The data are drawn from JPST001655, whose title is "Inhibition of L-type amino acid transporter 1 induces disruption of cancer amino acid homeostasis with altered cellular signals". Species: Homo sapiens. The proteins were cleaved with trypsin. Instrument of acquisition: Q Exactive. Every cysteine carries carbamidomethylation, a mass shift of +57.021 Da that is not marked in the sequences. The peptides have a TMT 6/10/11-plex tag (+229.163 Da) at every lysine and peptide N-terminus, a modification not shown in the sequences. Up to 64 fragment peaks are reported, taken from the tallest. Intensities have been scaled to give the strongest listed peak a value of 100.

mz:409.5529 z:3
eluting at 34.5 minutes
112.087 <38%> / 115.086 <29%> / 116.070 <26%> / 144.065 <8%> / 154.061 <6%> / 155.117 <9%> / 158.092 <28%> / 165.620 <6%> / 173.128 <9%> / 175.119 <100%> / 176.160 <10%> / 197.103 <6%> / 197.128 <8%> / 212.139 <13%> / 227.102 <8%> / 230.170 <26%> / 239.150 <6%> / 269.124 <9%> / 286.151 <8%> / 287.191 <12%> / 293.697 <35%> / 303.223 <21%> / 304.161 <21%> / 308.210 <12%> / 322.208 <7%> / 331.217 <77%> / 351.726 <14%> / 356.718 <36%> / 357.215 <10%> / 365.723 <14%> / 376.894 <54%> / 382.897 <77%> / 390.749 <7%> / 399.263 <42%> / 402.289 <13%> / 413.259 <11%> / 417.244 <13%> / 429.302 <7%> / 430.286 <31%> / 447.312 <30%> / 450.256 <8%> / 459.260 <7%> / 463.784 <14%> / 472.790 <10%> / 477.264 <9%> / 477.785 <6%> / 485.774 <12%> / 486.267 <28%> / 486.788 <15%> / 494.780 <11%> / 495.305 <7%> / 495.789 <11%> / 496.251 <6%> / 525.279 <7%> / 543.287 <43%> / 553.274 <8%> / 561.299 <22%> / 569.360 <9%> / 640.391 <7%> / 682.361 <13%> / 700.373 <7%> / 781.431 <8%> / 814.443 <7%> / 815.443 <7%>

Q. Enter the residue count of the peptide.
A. 8 residues.

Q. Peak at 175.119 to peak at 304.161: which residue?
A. The peaks are 129.042 apart, matching glutamate (E) with residue mass 129.043.

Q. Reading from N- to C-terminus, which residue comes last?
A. The residue is arginine (R).

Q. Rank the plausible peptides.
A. TVRGS[Phospho]LER
Confidence in the match: very strong, 99%
Could also be: none close

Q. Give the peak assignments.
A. y1 at 175.119, y2 at 304.161, y3 at 417.244, b1 at 331.217, b2 at 430.286, b3^2+ at 293.697, b4^2+ at 322.208, y1-NH3 at 158.092, y2-H2O at 286.151, y4-H3PO4 at 486.267, y5-H3PO4 at 543.287, b3-NH3 at 569.360, b5-H3PO4^2+ at 356.718, b6-H3PO4^2+ at 413.259, b7-H3PO4^2+ at 477.785, a1 at 303.223, a2 at 402.289, precursor-H3PO4^3+ at 376.894, imm. R-NH3 at 112.087, cleaved tag at 230.170

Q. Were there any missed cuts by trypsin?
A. 1: after R3.